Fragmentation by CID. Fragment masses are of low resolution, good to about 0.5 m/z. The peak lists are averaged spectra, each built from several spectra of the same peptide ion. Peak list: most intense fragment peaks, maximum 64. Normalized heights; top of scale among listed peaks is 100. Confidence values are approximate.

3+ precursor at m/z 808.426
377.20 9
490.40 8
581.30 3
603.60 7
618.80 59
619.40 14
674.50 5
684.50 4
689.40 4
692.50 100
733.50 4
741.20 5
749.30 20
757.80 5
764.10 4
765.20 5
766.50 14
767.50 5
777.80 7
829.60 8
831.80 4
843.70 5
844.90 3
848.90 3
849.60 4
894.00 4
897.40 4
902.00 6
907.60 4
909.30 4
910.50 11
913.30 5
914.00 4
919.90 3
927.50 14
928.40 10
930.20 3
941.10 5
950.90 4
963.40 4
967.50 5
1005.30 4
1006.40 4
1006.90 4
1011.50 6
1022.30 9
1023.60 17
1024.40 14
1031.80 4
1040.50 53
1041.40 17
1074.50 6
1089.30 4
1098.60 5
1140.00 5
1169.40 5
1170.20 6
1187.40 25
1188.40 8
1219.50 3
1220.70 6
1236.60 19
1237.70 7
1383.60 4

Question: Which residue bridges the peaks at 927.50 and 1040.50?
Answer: Spacing 113.00 -> leucine or isoleucine (L/I), residue mass 113.08.

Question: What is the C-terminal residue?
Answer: R = arginine.

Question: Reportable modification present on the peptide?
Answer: No modification to report.

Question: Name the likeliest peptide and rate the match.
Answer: LNVGDVETVIFPQNMYLITTR (almost certain, 99%)

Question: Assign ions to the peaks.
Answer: 377.20 y3, 490.40 y4, 581.30 b6-NH3, 618.80 y10++, 692.50 y11++, 749.30 y12++ or y6-NH3, 764.10 b14++, 766.50 y6, 767.50 y6 isotope, 829.60 b15++, 848.90 y14++, 897.40 y7, 910.50 b9-NH3, 927.50 b9, 928.40 b9 isotope, 967.50 b17++, 1011.50 y8, 1023.60 b10-NH3 or b18++, 1040.50 b10, 1041.40 b10 isotope, 1098.60 y19++, 1187.40 b11, 1188.40 b11 isotope, 1236.60 y10, 1237.70 y10 isotope, 1383.60 y11

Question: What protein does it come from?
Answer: Triosephosphate isomerase (tpi1, P07669), residues 32 to 52.

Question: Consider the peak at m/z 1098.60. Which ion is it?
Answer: The peak at m/z 1098.60 is y19++: the last 19 residues (VGDVETVIFPQNMYLITTR), charge 2+.

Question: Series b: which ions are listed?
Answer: b9, b10, b11, b14, b15 and b17.

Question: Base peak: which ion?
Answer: m/z 692.50 is identified as y11++, representing the last 11 residues (FPQNMYLITTR), charge 2+.